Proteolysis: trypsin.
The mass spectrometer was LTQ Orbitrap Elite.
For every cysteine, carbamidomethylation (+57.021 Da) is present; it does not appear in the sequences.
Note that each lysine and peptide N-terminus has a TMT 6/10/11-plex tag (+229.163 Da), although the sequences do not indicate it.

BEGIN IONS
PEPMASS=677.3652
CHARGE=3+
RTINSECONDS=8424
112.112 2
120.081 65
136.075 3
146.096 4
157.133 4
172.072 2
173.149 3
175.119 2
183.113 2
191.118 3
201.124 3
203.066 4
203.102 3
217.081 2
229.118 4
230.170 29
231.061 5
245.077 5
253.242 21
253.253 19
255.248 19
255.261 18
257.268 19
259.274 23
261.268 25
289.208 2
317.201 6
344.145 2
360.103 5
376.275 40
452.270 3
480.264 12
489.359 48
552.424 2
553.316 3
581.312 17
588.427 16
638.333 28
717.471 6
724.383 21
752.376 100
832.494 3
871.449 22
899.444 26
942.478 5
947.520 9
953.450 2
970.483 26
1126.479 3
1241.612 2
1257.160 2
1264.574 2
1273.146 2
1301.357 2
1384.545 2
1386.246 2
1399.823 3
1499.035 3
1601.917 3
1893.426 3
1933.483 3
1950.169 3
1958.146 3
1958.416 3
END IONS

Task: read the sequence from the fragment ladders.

The neutral mass is 2029.074 Da for the 3+ precursor at m/z 677.3652.

y ladder from the C-terminus, baseline water + proton = 19.018:
y1 376.275: +357.257 = K(+229.16)
y2 489.359: +113.084 = L/I
y3 588.427: +99.068 = V
y4 717.471: +129.044 = E
y5 832.494: +115.023 = D
y6 947.520: +115.026 = D
Remaining mass between the last y ion and MH+: 1082.56 = a stretch that the mass alone does not identify

b ions in order from the N-terminus, measured from a proton (1.007):
b1 317.201: +316.194 = S with the terminal +229.16
b2 480.264: +163.063 = Y
b3 581.312: +101.048 = T
b4 638.333: +57.021 = G
b5 752.376: +114.043 = N
b6 899.444: +147.068 = F
b7 970.483: +71.039 = A

Joining the ladders at b 970.483 and y 947.520: 113.09 = L/I

Matched to SYTGNFAIDDEVLK, 2029.077 Da calc. Note that the steps do not separate L from I.

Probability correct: 99%
Identified fragments: 376.275 -> y1 +K, 489.359 -> y2 +L, 588.427 -> y3 +V, 717.471 -> y4 +E, 832.494 -> y5 +D, 947.520 -> y6 +D, 317.201 -> b1 +S, 480.264 -> b2 +Y, 581.312 -> b3 +T, 638.333 -> b4 +G, 752.376 -> b5 +N, 899.444 -> b6 +F, 970.483 -> b7 +A, 953.450 -> b7-NH3, 289.208 -> a1, 452.270 -> a2, 553.316 -> a3, 724.383 -> a5, 871.449 -> a6, 172.072 -> GN internal, 201.124 -> ID-CO internal, 203.066 -> DD-CO internal, 217.081 -> DE-CO internal, 229.118 -> ID internal, 231.061 -> DD internal, 245.077 -> DE internal, 344.145 -> IDD internal, 360.103 -> DDE internal, 120.081 -> Imm-F, 136.075 -> Imm-Y, 230.170 -> whole tag